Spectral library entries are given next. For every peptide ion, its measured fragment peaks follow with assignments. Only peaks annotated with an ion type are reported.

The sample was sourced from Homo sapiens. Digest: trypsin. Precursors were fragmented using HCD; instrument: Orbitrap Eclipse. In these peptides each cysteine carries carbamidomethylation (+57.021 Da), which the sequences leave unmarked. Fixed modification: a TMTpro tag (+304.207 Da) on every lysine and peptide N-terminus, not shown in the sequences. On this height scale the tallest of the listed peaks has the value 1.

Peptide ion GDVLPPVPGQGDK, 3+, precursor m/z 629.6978
-----
155.0807;0.047 int PG
167.1170;0.012 int PP-CO
186.0864;0.025 int GQ
195.1118;0.044 int PP
283.1389;0.085 int PGQ
283.6760;0.024 y2(2+)
294.1799;0.134 int PPV
305.2130;0.061 tag ion
340.1602;0.018 int PGQG
367.2102;0.082 y4-H2O(2+)
376.2153;0.014 y4(2+)
396.2127;0.023 y5-NH3(2+)
444.2469;0.030 y6-H2O(2+)
444.7395;0.048 y6-NH3(2+)
451.3181;0.311 y1
453.2524;0.353 y6(2+)
455.1866;0.049 int PGQGD
477.2610;0.289 b2
548.3340;0.066 a3
566.3445;0.076 y2
576.3287;0.525 b3
599.8387;0.083 y9(2+)
623.3657;0.262 y3
661.4171;0.094 a4
671.4013;0.022 b4-H2O
689.4119;1.000 b4
734.3975;0.038 y4-NH3
751.4238;0.039 y4
786.4642;0.062 b5
791.4168;0.015 y5-NH3
808.4445;0.148 y5
905.4965;0.301 y6
954.5894;0.025 a7
982.5842;0.048 b7
-----
Confidence: 99%

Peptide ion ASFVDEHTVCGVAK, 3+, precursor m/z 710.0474
-----
110.0707;0.550 imm. H
120.0801;0.103 imm. F
267.1077;0.133 int EH
305.2131;0.186 tag ion
317.1264;0.081 int VCG
376.2501;0.125 b1
451.3183;0.441 y1
463.2816;0.141 b2
522.3551;0.595 y2
536.7719;0.086 b7-H2O(2+)
545.7762;0.502 b7(2+)
579.3232;0.103 y8-H2O(2+)
582.3546;0.067 a3
587.2946;0.790 b8-H2O(2+)
588.3284;0.097 y8(2+)
596.2998;0.422 b8(2+)
610.3502;0.220 b3
621.4232;0.152 y3
636.8286;0.156 b9-H2O(2+)
678.4441;0.482 y4
725.8489;0.080 b10(2+)
754.3583;0.122 b11(2+)
824.4446;0.836 b5
838.4744;0.596 y5
925.4914;0.117 a6
937.5417;0.359 y6
953.4861;1.000 b6
1038.5894;0.191 y7
-----
Confidence: 99%